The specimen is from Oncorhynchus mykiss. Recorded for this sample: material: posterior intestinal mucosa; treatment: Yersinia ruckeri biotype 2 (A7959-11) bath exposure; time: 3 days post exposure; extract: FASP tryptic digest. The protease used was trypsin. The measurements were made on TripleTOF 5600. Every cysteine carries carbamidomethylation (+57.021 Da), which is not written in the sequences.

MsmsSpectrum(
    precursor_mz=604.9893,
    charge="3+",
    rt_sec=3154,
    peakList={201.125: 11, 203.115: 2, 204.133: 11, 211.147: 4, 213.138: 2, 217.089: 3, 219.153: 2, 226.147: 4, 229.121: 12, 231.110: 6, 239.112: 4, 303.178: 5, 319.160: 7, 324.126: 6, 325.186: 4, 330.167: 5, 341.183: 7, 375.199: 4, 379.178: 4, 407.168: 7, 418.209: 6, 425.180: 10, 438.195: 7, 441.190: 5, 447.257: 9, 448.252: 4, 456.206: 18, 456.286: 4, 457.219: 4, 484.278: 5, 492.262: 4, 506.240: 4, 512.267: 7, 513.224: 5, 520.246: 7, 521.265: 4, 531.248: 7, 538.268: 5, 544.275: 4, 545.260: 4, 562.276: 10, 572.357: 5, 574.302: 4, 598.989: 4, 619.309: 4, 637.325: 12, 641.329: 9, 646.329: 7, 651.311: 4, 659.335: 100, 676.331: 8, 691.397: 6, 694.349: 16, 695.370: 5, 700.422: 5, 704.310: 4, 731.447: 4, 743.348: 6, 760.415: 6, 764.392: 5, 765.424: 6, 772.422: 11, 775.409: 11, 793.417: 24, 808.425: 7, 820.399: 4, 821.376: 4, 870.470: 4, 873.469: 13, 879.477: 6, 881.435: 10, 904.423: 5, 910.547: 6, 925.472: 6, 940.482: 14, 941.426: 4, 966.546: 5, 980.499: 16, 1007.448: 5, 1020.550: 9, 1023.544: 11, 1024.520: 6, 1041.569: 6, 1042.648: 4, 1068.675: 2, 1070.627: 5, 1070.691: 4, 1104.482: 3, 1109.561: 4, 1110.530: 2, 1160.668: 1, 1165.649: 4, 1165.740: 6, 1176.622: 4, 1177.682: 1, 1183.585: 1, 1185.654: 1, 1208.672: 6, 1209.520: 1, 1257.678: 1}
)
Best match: EGHTIVGVFTIPDKDGK (confidence 0.99)
Molecular formula: C81H129N21O26
Monoisotopic mass: 1811.9418 Da
Precursor mass error: +2.4 ppm
Backbone bonds with an ion: 13 of 16
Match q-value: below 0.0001
Peak assignments:
659.335  y6
793.417  b8
456.206  internal-PDKD
694.349  b7
940.482  b9
873.469  y8
637.325  b6
1023.544  b10-H2O
204.133  y2
772.422  y7
775.409  b8-H2O
425.180  b4
562.276  y5
447.257  y4
641.329  y6-H2O
1020.550  y9
676.331  b7-H2O
520.246  b5-H2O
319.160  y3
407.168  b4-H2O
512.267  b10-H2O 2+
341.183  internal-PDK
765.424  a8
324.126  b3
330.167  y6 2+
538.268  b5
598.989  prec-H2O 3+
521.265  b10 2+
619.309  b6-H2O
544.275  y5-H2O
1176.622  y11
545.260  y5-NH3
239.112  internal-HT
1257.678  y12-H2O